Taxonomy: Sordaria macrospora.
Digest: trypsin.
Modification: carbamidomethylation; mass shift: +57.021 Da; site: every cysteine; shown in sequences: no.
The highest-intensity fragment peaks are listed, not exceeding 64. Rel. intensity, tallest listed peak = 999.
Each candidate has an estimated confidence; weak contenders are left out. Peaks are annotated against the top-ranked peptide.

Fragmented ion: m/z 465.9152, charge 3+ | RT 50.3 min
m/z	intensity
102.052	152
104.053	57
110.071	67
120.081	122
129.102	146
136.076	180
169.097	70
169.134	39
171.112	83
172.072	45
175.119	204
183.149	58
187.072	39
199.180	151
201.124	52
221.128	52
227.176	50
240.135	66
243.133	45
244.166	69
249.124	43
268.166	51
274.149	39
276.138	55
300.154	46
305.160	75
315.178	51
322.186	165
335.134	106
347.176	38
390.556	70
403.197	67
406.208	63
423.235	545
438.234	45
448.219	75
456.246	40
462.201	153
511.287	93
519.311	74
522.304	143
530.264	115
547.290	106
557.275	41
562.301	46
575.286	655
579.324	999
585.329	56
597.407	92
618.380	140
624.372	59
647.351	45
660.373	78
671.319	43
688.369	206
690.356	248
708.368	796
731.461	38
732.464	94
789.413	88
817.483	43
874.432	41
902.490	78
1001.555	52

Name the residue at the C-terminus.
Arginine, symbol R.

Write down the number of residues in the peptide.
12 residues long.

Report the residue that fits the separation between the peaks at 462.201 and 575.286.
The peaks are 113.085 apart, matching leucine or isoleucine (L/I) with residue mass 113.084.

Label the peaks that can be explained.
y5 579.324; y6 708.368; b5 575.286; y3 423.235; y6-18 690.356; b6 688.369; y1 175.119; y2 322.186; b4 462.201; internal LL-28 199.180; y4 522.304; F immonium 120.081; a5 547.290; b5-64 511.287; a6 660.373; y2-17 305.160; y3-17 406.208; b6-64 624.372; M immonium 104.053; b2 276.138; internal VT 201.124; internal TF-28 221.128; internal LL 227.176; y5-17 562.301; internal ADL 300.154; internal LE 243.133; internal TF 249.124; b8 874.432; b5-18 557.275; internal AD 187.072; b3 347.176

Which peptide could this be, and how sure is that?
  M[Oxidation]KADLLEGVTFR [near certain]

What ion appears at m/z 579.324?
It is y5 at m/z 579.324: the last 5 residues (GVTFR), charge 1+.

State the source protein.
Phosphoacetylglucosamine mutase (SMACR_05188, A0A8S8ZSI7), residues 35 to 46.